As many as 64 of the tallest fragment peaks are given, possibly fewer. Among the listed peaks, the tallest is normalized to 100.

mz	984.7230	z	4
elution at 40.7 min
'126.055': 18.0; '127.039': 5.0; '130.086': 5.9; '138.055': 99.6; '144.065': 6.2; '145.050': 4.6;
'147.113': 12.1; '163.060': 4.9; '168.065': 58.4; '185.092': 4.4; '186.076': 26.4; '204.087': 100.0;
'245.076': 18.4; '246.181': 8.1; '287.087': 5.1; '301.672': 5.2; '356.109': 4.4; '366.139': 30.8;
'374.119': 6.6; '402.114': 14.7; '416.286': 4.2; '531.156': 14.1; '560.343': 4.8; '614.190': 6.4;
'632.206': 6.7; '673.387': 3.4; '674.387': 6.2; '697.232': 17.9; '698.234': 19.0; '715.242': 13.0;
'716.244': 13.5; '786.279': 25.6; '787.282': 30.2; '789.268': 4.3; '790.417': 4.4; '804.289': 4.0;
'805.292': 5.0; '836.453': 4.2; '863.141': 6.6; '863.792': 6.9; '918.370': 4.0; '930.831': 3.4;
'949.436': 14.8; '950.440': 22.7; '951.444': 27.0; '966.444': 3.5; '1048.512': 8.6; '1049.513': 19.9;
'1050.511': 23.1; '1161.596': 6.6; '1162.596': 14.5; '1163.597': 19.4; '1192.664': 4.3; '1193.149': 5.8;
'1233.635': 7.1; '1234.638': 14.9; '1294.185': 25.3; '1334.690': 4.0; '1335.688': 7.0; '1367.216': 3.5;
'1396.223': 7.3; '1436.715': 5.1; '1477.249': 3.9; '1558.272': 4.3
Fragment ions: nothing assigned
Putative peptide: not identified
Neutral mass: 3934.863 Da

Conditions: Taxonomy: Mus musculus. Sample conditions: material: prostate tissue small extracellular vesicles; extract: ultracentrifugation with iodixanol density cushion. The digesting enzyme was trypsin. Instrument used: Q Exactive HF. Fragmentation used: HCD.